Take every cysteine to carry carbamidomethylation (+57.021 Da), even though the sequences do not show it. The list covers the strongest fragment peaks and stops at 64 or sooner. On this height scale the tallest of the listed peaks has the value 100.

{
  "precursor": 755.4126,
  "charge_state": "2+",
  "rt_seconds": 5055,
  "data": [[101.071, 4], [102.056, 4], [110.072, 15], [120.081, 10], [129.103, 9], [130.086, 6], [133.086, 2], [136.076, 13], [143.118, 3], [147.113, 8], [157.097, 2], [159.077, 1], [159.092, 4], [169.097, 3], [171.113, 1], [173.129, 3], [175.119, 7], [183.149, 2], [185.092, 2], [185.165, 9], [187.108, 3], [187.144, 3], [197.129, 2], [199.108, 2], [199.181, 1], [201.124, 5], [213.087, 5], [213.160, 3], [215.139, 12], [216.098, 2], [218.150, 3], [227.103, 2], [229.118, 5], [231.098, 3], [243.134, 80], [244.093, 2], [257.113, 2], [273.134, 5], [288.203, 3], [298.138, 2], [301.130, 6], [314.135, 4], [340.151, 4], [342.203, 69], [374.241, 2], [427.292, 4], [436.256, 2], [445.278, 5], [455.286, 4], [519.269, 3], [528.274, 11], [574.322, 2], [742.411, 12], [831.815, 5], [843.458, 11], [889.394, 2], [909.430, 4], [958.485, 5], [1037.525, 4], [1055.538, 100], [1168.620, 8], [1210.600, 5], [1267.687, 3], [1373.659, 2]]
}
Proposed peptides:
1. IEVIPDTPAEAGGLK [0.99]
Modified residues: none | Elemental formula: C67H112N16O23 | Calculated mass: 1508.8086 Da | Mass error: +1.3 ppm | Explained intensity: 76% | Bonds covered: 10 of 14 | Protein match: Serine protease HTRA1 (HTRA1, Q92743) | Location: 415-429 | Protein's organism: Homo sapiens
Matched peaks:
E immonium 102.056
y1-H2O+ 129.103
y1-NH3+ 130.086
int(GL-CO) 143.118
y1+ 147.113
int(PA) 169.097
int(GL) 171.113
int(PD-CO) 185.092
int(VI-CO) 185.165
int(TP) 199.108
int(EV-CO) 201.124
int(PD) 213.087
int(VI) 213.160
a2+ 215.139
int(EV) 229.118
b2+ 243.134
int(PAE) 298.138
int(PDT) 314.135
b3+ 342.203
y4+ 374.241
a4+ 427.292
y5+ 445.278
b4+ 455.286
y11-H2O++ 519.269
y11++ 528.274
y6+ 574.322
y8+ 742.411
y9+ 843.458
y10+ 958.485
y11-H2O+ 1037.525
y11+ 1055.538
y12+ 1168.620
y13+ 1267.687

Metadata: Sample origin: Homo sapiens. The spectra were recorded with HCD fragmentation.